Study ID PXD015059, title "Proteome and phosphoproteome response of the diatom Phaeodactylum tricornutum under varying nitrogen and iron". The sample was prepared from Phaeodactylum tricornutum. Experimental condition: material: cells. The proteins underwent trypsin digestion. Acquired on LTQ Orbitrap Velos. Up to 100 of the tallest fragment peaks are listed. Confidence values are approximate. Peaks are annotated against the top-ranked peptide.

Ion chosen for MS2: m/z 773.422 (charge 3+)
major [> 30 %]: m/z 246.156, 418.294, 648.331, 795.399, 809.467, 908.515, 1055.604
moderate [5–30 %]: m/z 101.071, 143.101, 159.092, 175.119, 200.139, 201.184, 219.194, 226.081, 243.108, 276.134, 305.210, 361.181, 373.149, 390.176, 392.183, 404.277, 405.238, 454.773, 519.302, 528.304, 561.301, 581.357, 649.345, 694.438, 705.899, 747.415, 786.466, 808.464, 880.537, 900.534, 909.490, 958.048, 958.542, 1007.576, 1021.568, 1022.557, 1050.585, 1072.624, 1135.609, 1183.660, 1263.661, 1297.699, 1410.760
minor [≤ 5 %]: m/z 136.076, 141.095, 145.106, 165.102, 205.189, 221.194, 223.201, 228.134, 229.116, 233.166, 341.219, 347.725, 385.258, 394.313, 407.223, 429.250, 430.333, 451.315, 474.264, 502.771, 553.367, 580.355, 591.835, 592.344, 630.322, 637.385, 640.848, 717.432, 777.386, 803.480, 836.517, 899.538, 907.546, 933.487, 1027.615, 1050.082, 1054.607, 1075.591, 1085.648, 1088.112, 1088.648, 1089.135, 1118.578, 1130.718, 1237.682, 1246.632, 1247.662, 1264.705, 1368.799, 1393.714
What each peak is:
mz,ion
175.119,y1
246.156,y2
361.181,y3
474.264,y4
561.301,y5
648.331,y6
795.399,y7
1021.568,y9
1135.609,y10
1263.661,y11
1410.760,y12
418.294,b1
581.357,b2
694.438,b3
809.467,b4
1055.604,b6
1183.660,b7
1297.699,b8
630.322,y6-H2O
777.386,y7-H2O
502.771,y9-NH3^2
1118.578,y10-NH3
1246.632,y11-NH3
1393.714,y12-NH3
553.367,a2
1027.615,a6
200.139,internal-NL-CO
228.134,internal-NL
229.116,internal-LD
243.108,internal-QN
276.134,internal-FQ
341.219,internal-NLL
390.176,internal-FQN
392.183,internal-YLD
101.071,immonium Q
136.076,immonium Y
305.210,intact tag
Proposed sequence: [iTRAQ8plex]-LYLDVFQNLLFSSLDAR
Posterior probability: 0.99
Monoisotopic mass: 2317.2625 Da; Share of listed intensity explained: 60%; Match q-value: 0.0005; Source protein: Uncharacterized protein (PHATRDRAFT_50441, B7GE47); Taxon: Phaeodactylum tricornutum; Order taken from the database: none